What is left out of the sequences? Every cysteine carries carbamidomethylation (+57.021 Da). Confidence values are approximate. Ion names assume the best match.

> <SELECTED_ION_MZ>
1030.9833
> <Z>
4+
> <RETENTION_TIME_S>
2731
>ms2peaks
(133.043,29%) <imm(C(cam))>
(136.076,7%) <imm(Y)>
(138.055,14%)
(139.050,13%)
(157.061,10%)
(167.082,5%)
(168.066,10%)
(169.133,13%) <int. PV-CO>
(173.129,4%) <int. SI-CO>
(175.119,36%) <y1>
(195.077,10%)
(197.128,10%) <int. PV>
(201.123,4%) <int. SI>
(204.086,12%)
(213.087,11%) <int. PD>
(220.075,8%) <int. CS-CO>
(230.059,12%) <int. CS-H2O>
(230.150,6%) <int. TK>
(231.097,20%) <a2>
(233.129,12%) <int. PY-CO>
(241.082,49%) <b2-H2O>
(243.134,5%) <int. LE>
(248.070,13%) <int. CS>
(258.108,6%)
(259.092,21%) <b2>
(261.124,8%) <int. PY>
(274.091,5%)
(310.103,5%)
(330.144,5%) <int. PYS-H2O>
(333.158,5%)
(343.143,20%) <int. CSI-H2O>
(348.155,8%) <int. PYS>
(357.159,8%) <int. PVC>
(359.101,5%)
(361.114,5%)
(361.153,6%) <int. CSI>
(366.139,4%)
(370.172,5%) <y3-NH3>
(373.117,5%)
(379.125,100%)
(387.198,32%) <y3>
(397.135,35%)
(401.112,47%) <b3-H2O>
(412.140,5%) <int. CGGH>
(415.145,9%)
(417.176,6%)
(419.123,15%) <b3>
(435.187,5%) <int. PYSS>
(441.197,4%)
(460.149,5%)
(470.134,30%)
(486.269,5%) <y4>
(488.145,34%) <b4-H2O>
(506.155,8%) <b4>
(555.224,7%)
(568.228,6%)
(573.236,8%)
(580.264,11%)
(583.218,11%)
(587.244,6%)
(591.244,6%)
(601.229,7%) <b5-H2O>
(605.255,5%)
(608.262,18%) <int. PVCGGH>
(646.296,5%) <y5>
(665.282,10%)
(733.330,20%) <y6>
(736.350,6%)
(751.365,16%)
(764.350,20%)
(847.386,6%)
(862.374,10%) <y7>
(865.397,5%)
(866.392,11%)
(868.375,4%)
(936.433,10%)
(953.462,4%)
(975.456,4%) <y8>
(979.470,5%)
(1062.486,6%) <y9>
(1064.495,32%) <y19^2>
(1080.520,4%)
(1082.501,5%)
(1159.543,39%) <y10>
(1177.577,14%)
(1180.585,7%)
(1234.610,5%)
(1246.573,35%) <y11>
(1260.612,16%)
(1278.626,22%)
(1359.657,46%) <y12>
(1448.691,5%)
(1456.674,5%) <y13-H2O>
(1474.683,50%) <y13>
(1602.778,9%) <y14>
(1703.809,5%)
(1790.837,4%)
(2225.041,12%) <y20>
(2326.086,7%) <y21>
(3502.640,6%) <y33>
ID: EECSIPVCGGHGVTAQLTPYSSSTKN(+0.98)LSPSLESCVPDR
Est. probability: 0.98
Not ruled out: none in contention
Molecular formula: C171H274N48O64S3
Mass error: +5.3 ppm
Bonds covered: 20 of 37

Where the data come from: Sampled organism(s): Equus caballus. The sample: material: synovial fluid; health: osteochondrosis; extract: ProteoMiner low-abundance protein enrichment, on-bead tryptic digest. The protein sample was treated with trypsin for digestion. Instrument for these spectra: Q Exactive.